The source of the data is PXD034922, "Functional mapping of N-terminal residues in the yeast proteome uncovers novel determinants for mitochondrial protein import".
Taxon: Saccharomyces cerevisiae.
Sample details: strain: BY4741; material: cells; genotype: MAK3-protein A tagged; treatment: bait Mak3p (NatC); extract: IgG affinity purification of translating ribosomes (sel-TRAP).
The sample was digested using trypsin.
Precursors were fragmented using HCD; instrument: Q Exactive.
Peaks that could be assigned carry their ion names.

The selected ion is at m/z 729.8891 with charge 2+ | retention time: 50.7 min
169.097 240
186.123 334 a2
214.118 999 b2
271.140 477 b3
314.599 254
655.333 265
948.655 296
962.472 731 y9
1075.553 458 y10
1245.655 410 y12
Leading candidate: NVGIITGDMLVNGR
Confidence in the match: probable, 90%
Mods: none
Calculated monoisotopic mass: 1457.7660 Da
Matched intensity: 76%
Cleavages seen: 4 of 13
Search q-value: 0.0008
Protein's organism: Saccharomyces cerevisiae
Residues whose order the peaks leave open: N1-V2, T6-R14